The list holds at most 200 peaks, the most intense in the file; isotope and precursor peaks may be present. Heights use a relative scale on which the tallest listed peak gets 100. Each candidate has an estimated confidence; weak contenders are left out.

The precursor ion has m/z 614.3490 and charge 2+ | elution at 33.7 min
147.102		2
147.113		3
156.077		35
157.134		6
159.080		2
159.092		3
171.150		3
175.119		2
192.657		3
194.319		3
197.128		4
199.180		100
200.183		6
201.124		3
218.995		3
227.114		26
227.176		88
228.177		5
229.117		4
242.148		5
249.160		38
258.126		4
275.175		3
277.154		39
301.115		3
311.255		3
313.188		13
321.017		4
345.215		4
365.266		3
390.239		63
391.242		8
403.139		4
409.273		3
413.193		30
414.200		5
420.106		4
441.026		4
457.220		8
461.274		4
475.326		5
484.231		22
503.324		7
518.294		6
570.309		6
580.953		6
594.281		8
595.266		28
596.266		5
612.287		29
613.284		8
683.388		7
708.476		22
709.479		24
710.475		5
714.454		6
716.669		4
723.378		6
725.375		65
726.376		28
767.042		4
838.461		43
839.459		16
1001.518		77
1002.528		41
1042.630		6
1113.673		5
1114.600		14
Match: ILYLIQAWAH [high, 99%]
Modifications: none | Matched intensity: 81% | Cleavages seen: 9 of 9 | Order taken from the database: none
Explained peaks: a2 (199.180) | b2 (227.176) | y8 (1001.518) | y6 (725.375) | b3 (390.239) | y7 (838.461) | y8 isotope (1002.528) | int LY (277.154) | int LY-CO (249.160) | y1 (156.077) | y3 (413.193) | y5 (612.287) | y5-NH3 (595.266) | y6 isotope (726.376) | y2 (227.114) | y4 (484.231) | y7 isotope (839.459) | y9 (1114.600) | int IQA (313.188) | int QAWA (457.220) | b3 isotope (391.242) | b4 (503.324) | int YLIQ (518.294) | a2 isotope (200.183) | a4 (475.326) | int IQ (242.148) | b2 isotope (228.177) | y3 isotope (414.200) | y5-NH3 isotope (596.266) | int AW (258.126) | W immonium (159.092)

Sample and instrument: Species: Homo sapiens. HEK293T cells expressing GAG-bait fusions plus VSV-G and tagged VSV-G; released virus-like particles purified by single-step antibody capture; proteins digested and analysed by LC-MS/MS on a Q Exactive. Sample details: strain: HEK293T; material: virus-like particles; genotype: GAG-A20 (TNFAIP3) bait. Fragmented by HCD.